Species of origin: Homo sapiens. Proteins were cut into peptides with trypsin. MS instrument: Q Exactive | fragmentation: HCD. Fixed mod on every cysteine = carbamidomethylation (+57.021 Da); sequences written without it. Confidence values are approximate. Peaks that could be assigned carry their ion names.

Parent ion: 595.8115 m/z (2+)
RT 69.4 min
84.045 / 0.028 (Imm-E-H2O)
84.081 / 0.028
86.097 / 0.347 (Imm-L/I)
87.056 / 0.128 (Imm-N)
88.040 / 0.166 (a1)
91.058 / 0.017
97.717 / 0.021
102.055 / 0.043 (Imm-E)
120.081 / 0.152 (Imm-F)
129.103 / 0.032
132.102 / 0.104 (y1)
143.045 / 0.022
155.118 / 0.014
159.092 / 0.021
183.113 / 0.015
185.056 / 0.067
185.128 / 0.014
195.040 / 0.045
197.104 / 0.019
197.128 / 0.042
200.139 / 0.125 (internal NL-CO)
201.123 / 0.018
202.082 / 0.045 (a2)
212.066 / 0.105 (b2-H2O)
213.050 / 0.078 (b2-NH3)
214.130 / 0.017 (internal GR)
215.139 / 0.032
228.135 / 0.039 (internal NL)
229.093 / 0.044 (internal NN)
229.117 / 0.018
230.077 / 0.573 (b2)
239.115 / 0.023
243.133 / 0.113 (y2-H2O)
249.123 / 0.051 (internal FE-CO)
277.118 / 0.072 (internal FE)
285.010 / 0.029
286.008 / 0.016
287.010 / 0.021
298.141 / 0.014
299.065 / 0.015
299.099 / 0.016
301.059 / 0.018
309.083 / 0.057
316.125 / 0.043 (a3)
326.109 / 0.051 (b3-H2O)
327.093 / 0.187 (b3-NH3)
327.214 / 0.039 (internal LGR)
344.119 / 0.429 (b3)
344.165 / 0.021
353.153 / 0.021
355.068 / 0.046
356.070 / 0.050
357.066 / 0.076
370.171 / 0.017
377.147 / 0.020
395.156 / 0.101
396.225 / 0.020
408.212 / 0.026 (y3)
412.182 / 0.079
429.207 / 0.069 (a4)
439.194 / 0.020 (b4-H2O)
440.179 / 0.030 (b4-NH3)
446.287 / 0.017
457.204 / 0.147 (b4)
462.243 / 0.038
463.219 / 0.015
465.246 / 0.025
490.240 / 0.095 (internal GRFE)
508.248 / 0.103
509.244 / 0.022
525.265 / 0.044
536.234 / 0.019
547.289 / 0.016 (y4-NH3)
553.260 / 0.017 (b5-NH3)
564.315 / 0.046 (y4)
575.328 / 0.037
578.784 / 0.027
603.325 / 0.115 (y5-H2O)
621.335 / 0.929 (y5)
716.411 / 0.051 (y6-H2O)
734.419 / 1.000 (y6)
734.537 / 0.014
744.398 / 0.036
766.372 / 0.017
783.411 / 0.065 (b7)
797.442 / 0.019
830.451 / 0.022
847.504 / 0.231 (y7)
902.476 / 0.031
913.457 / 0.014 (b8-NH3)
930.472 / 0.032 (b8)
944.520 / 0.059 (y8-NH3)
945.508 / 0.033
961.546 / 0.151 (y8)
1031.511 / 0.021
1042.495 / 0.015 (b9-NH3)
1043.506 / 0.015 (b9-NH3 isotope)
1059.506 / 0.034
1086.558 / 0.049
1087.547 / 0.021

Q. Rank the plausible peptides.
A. DNNLLGRFEL, almost certain

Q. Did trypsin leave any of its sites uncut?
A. 1: after R7.

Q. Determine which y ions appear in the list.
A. y1, y3, y4, y5, y6, y7 and y8.

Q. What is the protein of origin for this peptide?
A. Heat shock 70 kDa protein 1A (HSPA1A, P0DMV8), residues 452 to 461 (shared; other genes: 1).